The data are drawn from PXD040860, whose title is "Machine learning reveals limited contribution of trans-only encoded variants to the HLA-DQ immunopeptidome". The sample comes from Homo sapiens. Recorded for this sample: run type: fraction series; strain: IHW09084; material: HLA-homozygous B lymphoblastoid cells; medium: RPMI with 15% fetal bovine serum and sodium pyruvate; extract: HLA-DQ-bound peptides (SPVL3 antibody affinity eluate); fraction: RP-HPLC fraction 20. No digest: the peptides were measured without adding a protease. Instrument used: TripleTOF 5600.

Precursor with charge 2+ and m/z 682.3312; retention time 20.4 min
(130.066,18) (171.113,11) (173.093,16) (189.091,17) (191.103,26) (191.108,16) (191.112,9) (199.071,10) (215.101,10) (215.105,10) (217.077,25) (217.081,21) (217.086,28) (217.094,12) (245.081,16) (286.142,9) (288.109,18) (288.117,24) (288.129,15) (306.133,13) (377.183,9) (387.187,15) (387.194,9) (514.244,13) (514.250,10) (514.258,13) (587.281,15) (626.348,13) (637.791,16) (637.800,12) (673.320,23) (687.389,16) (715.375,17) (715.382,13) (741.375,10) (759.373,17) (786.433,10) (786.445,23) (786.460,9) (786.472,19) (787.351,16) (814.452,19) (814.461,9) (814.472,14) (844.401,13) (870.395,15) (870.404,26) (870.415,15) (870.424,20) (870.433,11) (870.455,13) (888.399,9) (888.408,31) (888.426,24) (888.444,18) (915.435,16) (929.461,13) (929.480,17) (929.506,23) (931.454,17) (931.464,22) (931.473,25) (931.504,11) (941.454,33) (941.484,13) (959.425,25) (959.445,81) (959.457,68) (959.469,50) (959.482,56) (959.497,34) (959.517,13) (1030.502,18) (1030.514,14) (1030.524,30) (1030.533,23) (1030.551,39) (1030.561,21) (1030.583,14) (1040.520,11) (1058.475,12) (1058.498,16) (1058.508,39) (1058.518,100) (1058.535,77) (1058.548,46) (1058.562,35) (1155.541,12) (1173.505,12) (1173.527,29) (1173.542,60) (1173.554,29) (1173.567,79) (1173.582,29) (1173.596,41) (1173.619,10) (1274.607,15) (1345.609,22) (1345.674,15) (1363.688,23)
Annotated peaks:
191.103 y2
306.133 y3
245.081 b2
514.258 b4
888.426 b7
959.457 b8
1058.535 b9
1173.554 b10
587.281 b10^2
1274.607 b11
637.800 b11^2
173.093 y2-H2O
288.117 y3-H2O
387.187 y4-H2O
870.415 b7-H2O
941.454 b8-H2O
1040.520 b9-H2O
1155.541 b10-H2O
217.081 a2
931.464 a8
1030.533 a9
673.320 p-H2O^2
286.142 int AVD
Best hit: EDLRSWTAVDTA
Estimated confidence: 0.99
Not ruled out: none
PTMs: none; Monoisotopic mass: 1362.6416 Da; Explained intensity: 24%; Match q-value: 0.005; From protein: HLA class I histocompatibility antigen, alpha chain E (HLA-E, P13747); Protein positions: 149-160; Taxon: Homo sapiens; Precursor neutral mass: 1362.648 Da